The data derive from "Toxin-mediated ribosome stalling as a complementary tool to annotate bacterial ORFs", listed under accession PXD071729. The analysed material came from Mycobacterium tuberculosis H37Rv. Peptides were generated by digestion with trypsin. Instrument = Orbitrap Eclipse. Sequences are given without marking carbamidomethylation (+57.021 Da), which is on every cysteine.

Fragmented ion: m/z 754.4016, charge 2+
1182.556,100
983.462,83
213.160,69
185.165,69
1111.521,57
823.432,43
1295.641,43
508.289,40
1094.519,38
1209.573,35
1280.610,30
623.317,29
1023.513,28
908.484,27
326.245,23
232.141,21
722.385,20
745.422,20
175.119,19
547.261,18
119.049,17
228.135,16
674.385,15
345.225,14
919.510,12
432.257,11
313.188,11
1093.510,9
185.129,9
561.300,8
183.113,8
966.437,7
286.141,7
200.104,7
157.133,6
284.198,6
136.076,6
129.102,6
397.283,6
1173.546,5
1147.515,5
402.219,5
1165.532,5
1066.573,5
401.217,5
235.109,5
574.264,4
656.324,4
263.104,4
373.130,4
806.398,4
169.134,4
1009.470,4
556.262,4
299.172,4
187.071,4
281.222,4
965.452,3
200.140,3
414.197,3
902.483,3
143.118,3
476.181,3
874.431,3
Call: LVIAQCTVDYIGR - very high, 99%
Molecular formula: C66H110N18O20S
Precursor error: +1.5 ppm
Share of listed intensity explained: 67%
Backbone bonds with an ion: 11 of 12
Source protein: Endonuclease NucS (nucS, P9WIY5)
Species: Mycobacterium tuberculosis
Order not shown by the fragments: L1-V2
Peak assignments: 136.08 Y immonium, 157.13 internal-IA-CO, 175.12 y1, 185.13 internal-IA, 185.17 a2, 200.10 internal-AQ, 213.16 b2, 232.14 y2, 284.20 internal-VIA, 313.19 internal-IAQ, 326.25 b3, 345.23 y3, 397.28 b4, 476.18 internal-CTVD, 508.29 y4, 547.26 y9-H2O²⁺, 556.26 y9²⁺, 623.32 y5, 722.39 y6, 806.40 y7-NH3, 823.43 y7, 965.45 y8-H2O, 966.44 y8-NH3, 983.46 y8, 1093.51 y9-H2O, 1111.52 y9, 1165.53 y10-NH3, 1182.56 y10, 1295.64 y11
Likely interfering peptide: GAVADADYALESAVR, 2+, precursor 754.37. Ions: 228.14 b3, 299.17 b4, 414.20 b5, 432.26 y4, 561.30 y5, 674.39 y6, 745.42 y7, 908.48 y8, 1023.51 y9, 1209.57 y11, 1280.61 y12